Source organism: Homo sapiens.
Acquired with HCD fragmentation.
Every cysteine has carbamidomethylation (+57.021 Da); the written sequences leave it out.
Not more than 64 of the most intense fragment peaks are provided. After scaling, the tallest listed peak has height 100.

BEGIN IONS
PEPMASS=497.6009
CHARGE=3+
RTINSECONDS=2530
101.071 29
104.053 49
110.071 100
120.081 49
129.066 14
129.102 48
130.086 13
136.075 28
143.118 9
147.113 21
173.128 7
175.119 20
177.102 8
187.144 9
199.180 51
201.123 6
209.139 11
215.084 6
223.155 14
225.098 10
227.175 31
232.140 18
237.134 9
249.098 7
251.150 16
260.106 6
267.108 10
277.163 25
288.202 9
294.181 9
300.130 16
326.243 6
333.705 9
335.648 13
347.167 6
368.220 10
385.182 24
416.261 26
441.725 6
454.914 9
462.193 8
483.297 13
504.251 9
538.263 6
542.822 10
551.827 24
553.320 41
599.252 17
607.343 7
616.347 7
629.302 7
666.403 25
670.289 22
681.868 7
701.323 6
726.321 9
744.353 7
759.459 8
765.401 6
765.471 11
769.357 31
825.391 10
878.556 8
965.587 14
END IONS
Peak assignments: 101.071 a(2)+, 104.053 imm(M), 110.071 imm(H), 129.066 b(2)+, 173.128 internal SL-CO, 175.119 y(1)+, 201.123 internal SL, 223.155 internal LH-CO, 225.098 internal HS, 249.098 internal EH-H2O, 251.150 internal LH, 260.106 b(3)+, 267.108 internal EH, 277.163 y(4)++, 288.202 y(2)+, 326.243 internal LVL, 333.705 y(5)++, 416.261 y(3)+, 454.914 y(11)+++, 483.297 y(8)++, 542.822 y(9)-H2O++, 551.827 y(9)++, 553.320 y(4)+, 607.343 y(10)-H2O++, 616.347 y(10)++, 666.403 y(5)+, 681.868 y(11)++, 726.321 b(7)+, 765.471 y(6)+, 825.391 b(8)+, 878.556 y(7)+, 965.587 y(8)+
Proposed peptides:
* GAMEHSLVLHQLR [very high, 99%]
PTMs: none
Matched intensity: 52%
Bond coverage: 11 of 12
Stretches of unproven order: G1-A2